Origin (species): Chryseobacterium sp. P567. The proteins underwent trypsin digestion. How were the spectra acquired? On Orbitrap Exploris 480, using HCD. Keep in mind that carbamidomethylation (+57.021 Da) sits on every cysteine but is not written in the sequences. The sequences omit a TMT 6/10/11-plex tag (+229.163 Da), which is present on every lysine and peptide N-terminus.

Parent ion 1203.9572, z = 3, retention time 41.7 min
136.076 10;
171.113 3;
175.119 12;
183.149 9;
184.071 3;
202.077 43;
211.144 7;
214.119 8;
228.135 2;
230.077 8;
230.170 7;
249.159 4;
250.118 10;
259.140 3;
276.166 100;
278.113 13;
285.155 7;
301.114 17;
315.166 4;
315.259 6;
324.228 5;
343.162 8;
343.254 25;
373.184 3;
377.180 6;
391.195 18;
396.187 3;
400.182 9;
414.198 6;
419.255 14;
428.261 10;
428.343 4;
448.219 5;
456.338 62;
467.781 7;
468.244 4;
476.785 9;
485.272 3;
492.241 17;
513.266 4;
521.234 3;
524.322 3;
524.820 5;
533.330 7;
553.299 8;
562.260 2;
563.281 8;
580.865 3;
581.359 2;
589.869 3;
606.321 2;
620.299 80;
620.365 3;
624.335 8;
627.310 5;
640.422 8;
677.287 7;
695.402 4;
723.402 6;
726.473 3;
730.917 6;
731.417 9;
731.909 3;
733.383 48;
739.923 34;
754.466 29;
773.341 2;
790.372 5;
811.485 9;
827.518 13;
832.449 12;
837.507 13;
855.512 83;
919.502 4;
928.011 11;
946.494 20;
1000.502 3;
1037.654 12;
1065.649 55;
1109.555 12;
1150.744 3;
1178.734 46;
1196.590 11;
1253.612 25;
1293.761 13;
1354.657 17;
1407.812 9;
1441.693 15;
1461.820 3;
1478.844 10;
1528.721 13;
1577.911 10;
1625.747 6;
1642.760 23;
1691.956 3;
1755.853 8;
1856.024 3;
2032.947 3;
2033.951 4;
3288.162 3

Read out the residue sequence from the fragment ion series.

The uncharged mass of the precursor at m/z 1203.9572 (3+) is 3608.850 Da.

y ladder (C-terminus first), start = water + proton (19.018):
y1 175.119: +156.101 = R
y2 276.166: +101.047 = T
y3 391.195: +115.029 = D
y4 492.241: +101.046 = T
y5 563.281: +71.040 = A
y6 620.299: +57.018 = G
y ion 1354.657: +734.358 = a gap, not read here
y ion 1441.693: +87.036 = S
y ion 1528.721: +87.028 = S
y ion 1642.760: +114.039 = N
y ion 1755.853: +113.093 = L/I
y ion 2032.947: +277.094 = a gap consistent with N + Y
Going from the last y ion to the whole peptide (MH+): 1576.91 = a gap, not read here

The b-ion series, read from the N-terminus, with a start of 1.007 (one proton):
b1 343.254: +342.247 = L/I with the terminal +229.16
b2 456.338: +113.084 = L/I
b4 640.422: +184.084 = a gap consistent with P + S
b5 754.466: +114.044 = N
b6 855.512: +101.046 = T
b8 1065.649: +210.137 = a gap consistent with L/I + P
b9 1178.734: +113.085 = L/I
b10 1293.761: +115.027 = a mass that would fit D
b11 1407.812: +114.051 = N
b12 1478.844: +71.032 = A
b13 1577.911: +99.067 = V
b14 1691.956: +114.045 = N

From b 1691.956, y 1755.853 and the neutral mass: 163.06 = Y

What the steps support is LL<gap 184.084>NT<gap 210.137>L<gap 115.027>NAVNYLNSS<gap 734.358>GATDTR; they leave the rest open. Read L as L or I.

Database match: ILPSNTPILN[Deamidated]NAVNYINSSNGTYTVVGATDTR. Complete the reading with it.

184.084: PS, 184.085 by calculation
210.137: PI, 210.137 by calculation
115.027: N[Deamidated], 115.027 by calculation
734.358: NGTYTVV, 734.360 by calculation
Its calculated mass is 3608.853 Da, and the precursor gives 3608.850.

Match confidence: 0.98
Peak labels: y1 175.119; y2 276.166; y3 391.195; y4 492.241; y5 563.281; y6 620.299; y13 1354.657; y14 1441.693; y15 1528.721; y16 1642.760; y17 1755.853; y19 2032.947; b1 343.254; b2 456.338; b4 640.422; b5 754.466; b6 855.512; b8 1065.649; b9 1178.734; b10 1293.761; b11 1407.812; b12 1478.844; b13 1577.911; b14 1691.956; y2-NH3 259.140; y3-H2O 373.184; y16-NH3 1625.747; b6-H2O 837.507; b12-NH3 1461.820; a1 315.259; a2 428.343; a5 726.473; a6 827.518; a8 1037.654; a9 1150.744; int(AV) 171.113; int(LP-CO) 183.149; int(LP) 211.144; int(VN) 214.119; int(IN) 228.135; int(N[Deamidated]N) 230.077; int(NY-CO) 250.118; int(NY) 278.113; int(NAV) 285.155; int(N[Deamidated]NA) 301.114; int(INS) 315.166; int(PIL) 324.228; int(LN[Deamidated]N) 343.162; int(VNY) 377.180; int(PSNT) 400.182; int(LN[Deamidated]NA) 414.198; int(AVNY) 448.219; int(PILN[Deamidated]N) 553.299; int(PILN[Deamidated]NA) 624.335; immonium Y 136.076; whole tag 230.170; y19 13C 2033.951